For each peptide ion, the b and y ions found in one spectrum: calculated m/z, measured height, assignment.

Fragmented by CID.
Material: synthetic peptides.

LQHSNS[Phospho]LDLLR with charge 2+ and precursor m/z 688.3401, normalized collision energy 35
242.150 4 b2+
288.203 3 y2+
379.209 12 b3+
401.287 16 y3+
455.723 1 y7++
466.241 3 b4+
488.200 3 b8++
499.239 1 y8++
516.314 10 y4+
567.769 100 y9++
580.284 4 b5+
629.398 10 y5+
631.798 4 y10++
796.396 3 y6+
860.366 1 b7+
910.439 5 y7+
975.393 8 b8+
997.471 14 y8+
1088.477 2 b9+
1134.530 12 y9+
1201.561 7 b10+

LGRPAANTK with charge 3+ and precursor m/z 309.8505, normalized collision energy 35
248.160 2 y2+
283.674 3 b6++
301.169 2 y6++
362.203 2 y3+
379.219 7 y7++
391.219 2 b8++
407.730 100 y8++
433.241 1 y4+

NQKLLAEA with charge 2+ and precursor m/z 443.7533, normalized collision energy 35
219.098 7 y2+
243.109 20 b2+
290.135 14 y3+
334.708 4 b6++
371.204 3 b3+
386.732 6 y7++
399.229 100 b7++
403.219 5 y4+
484.288 6 b4+
516.303 5 y5+
597.372 25 b5+
644.398 40 y6+
668.409 23 b6+
797.452 6 b7+

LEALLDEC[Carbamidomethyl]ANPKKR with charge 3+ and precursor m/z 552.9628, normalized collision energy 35
216.158 1 y3++
243.134 18 b2+
314.171 11 b3+
357.224 2 y6++
427.255 5 b4+
437.240 3 y7++
501.761 6 y8++
528.362 2 y4+
540.339 6 b5+
559.275 2 y9++
615.817 26 y10++
642.405 4 y5+
655.366 2 b6+
672.359 27 y11++
707.877 100 y12++
713.442 2 y6+
772.398 17 y13++

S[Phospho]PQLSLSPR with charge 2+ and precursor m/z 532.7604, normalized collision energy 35
175.119 4 y1+
265.058 3 b2+
272.172 33 y2+
359.204 62 y3+
393.117 24 b3+
400.735 24 y7++
449.261 6 y8++
472.288 24 y4+
506.201 57 b4+
559.320 100 y5+
593.233 7 b5+
672.404 28 y6+
706.317 7 b6+
793.349 13 b7+
800.462 3 y7+
890.402 1 b8+